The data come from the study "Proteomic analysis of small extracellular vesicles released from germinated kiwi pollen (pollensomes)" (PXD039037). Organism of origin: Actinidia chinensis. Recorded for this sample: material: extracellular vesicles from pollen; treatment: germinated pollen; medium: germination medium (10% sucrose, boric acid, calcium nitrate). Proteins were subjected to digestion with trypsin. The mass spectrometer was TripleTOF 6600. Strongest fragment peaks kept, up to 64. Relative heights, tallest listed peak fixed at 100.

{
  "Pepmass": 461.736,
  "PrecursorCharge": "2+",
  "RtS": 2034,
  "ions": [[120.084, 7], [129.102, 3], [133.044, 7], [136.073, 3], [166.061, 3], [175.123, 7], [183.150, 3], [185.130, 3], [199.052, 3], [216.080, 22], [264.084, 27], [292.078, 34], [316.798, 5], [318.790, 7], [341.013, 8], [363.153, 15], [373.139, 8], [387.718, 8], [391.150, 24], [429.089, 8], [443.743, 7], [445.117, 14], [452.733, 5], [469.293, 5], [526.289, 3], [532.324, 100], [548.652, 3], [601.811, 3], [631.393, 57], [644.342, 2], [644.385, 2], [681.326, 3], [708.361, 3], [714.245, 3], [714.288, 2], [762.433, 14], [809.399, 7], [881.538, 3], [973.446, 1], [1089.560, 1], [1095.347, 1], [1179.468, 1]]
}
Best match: C(cam)MVPLFR
P(correct): 0.90
Next best: nothing close
Modified residues: carbamidomethylation on C1
Molecular formula: C41H67N11O9S2
Intensity explained: 65%
Cleavages seen: 3 of 6
Neutral mass: 921.457 Da
Residues the ladder does not order: P4-R7
Ion assignments: a1 (133.044); a2 (264.084); b2 (292.078); a3 (363.153); b3-H2O (373.139); b3 (391.150); precursor-H2O 2+ (452.733); y4 (532.324); y5 (631.393); y6 (762.433)